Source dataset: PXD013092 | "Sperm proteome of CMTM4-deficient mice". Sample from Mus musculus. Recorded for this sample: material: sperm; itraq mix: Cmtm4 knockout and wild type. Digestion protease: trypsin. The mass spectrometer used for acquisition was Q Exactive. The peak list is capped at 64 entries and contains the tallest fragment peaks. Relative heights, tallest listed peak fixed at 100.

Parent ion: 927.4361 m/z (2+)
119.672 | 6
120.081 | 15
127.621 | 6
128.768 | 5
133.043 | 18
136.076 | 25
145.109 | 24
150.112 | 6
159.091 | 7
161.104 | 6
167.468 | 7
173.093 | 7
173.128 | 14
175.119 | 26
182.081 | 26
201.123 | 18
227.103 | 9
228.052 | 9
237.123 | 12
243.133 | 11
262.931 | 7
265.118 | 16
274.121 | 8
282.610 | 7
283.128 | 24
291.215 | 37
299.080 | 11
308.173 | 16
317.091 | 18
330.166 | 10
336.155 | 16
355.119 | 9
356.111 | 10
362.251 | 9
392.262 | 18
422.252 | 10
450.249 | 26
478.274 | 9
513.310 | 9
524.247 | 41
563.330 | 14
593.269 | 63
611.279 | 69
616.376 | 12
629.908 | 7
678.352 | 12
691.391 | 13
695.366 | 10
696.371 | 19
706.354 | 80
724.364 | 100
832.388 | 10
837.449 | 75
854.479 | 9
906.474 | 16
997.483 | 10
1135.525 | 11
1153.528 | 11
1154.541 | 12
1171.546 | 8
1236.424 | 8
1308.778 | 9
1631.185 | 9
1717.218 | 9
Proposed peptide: (itraq4)-YSESLLC(cam)SSLESATY, probability 0.99
Mods: an iTRAQ 4-plex tag on the N-terminus and carbamidomethylation on C7 | Protein: Mitochondrial import receptor subunit TOM34 (Tomm34, Q9CYG7) | Position in protein: 216-230 | Peptide ends: one end was not made by the enzyme
Peak labels:
b5 724.364
b5-H2O 706.354
b6 837.449
b4 611.279
b4-H2O 593.269
b3 524.247
y1 182.081
Imm-Y 136.076
tag ion 145.109
y2 283.128
a5 696.371
Imm-C(cam) 133.043
int SL 201.123
b1 308.173
y3-H2O 336.155
y2-H2O 265.118
int SL-CO 173.128
b9-H2O isotope 1154.541
int LE 243.133
b9-H2O 1153.528
b7 997.483
int ESL 330.166
int LC(cam) 274.121
b9 1171.546
int AT 173.093